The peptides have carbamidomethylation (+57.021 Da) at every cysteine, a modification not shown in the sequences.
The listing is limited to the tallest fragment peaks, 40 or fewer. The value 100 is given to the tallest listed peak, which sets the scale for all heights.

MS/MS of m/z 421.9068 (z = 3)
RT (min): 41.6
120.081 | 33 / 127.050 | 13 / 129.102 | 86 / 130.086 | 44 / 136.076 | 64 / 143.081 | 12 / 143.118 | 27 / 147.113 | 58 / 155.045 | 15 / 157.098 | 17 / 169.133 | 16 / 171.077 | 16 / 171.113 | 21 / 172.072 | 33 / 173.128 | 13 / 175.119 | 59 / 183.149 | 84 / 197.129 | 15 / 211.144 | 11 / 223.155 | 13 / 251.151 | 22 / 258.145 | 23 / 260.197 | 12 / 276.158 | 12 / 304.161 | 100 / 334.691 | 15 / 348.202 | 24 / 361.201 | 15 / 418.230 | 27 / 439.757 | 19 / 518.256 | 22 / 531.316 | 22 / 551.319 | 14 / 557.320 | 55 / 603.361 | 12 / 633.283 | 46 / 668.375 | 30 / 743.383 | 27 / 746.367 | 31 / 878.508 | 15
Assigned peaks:
ion	m/z
y1-H2O	129.102
y1-NH3	130.086
a2	143.118
y1	147.113
b2	171.113
y2-H2O	258.145
y2	276.158
y6²⁺	334.691
internal PLH	348.202
y4	418.230
y8²⁺	439.757
y5	531.316
internal PLHIAA	603.361
y6	668.375
y8	878.508
Assignment: LGNTPLHIAAEK
Confidence: 99%
Mods: none | Formula: C56H94N16O17 | Calculated mass: 1262.6983 Da | Precursor mass error: +0.2 ppm | Explained intensity: 37% | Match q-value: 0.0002 | Precursor neutral mass: 1262.699 Da | Order not fixed by the main ion series: L1-G2, N3-T4, P5-L6

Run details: Origin (species): Treponema denticola ATCC 35405. Recorded for this sample: strain: ATCC 35405. Peptides were generated by digestion with trypsin. The instrument used was Q Exactive.